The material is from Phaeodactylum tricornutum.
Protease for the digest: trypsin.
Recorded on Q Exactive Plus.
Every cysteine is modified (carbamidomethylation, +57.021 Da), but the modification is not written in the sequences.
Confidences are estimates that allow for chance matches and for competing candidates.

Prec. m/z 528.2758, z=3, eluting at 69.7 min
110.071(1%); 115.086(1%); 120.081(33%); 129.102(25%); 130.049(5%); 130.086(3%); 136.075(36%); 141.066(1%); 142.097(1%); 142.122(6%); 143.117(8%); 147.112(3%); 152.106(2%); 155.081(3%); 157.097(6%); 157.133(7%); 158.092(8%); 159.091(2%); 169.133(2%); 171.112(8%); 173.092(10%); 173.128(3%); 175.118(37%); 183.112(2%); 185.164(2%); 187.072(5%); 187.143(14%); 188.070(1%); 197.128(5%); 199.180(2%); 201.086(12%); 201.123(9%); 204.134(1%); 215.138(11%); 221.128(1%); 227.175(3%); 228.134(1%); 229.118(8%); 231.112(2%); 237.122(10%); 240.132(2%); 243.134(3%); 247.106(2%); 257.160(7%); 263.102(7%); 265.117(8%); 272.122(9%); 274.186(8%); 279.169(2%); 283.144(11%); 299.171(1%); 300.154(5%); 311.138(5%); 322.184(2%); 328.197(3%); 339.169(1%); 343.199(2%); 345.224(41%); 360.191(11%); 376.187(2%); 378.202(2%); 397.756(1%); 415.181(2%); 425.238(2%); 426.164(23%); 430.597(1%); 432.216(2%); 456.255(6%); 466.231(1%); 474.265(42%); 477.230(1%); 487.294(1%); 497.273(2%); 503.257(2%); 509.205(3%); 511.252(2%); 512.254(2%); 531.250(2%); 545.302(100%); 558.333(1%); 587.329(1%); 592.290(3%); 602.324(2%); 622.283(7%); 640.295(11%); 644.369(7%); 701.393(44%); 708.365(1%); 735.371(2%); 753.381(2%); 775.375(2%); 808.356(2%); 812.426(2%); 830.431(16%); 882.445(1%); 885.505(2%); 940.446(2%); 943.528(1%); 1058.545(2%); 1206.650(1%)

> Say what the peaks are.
[(175.118, "y(1)"), (274.186, "y(2)"), (345.224, "y(3)"), (474.265, "y(4)"), (545.302, "y(5)"), (644.369, "y(6)"), (701.393, "y(7)"), (830.431, "y(8)"), (943.528, "y(9)"), (1058.545, "y(10)"), (735.371, "y(13)(2+)"), (215.138, "b(2)"), (378.202, "b(3)"), (640.295, "b(5)"), (753.381, "b(6)"), (158.092, "y(1)-NH3"), (257.160, "y(2)-NH3"), (328.197, "y(3)-NH3"), (456.255, "y(4)-H2O"), (812.426, "y(8)-H2O"), (197.128, "b(2)-H2O"), (360.191, "b(3)-H2O"), (622.283, "b(5)-H2O"), (187.143, "a(2)"), (129.102, "internal-GV-CO"), (143.117, "internal-VA-CO"), (157.097, "internal-GV"), (171.112, "internal-VA"), (173.092, "internal-AE-CO"), (187.072, "internal-EG"), (201.086, "internal-AE"), (201.123, "internal-DI-CO"), (228.134, "internal-GVA"), (229.118, "internal-DI"), (237.122, "internal-TY-CO"), (243.134, "internal-IE"), (247.106, "internal-TY-H2O"), (263.102, "internal-FD"), (265.117, "internal-TY"), (272.122, "internal-AEA"), (283.144, "internal-YF-CO"), (300.154, "internal-IEG"), (311.138, "internal-YF"), (376.187, "internal-FDI"), (415.181, "internal-DIEG"), (426.164, "internal-YFD"), (120.081, "imm F"), (136.075, "imm Y")]

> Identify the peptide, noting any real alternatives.
1. LTYFDIEGVAEAVR, 0.99

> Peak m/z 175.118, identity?
Peak m/z 175.118 -> y(1): the last residue (R), charge 1+.

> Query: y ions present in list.
y1, y2, y3, y4, y5, y6, y7, y8, y9, y10 and y13.

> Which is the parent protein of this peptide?
Glutathione S-transferase (PTTT1_LOCUS40471, A0A8J9XAF6), residues 9 to 22.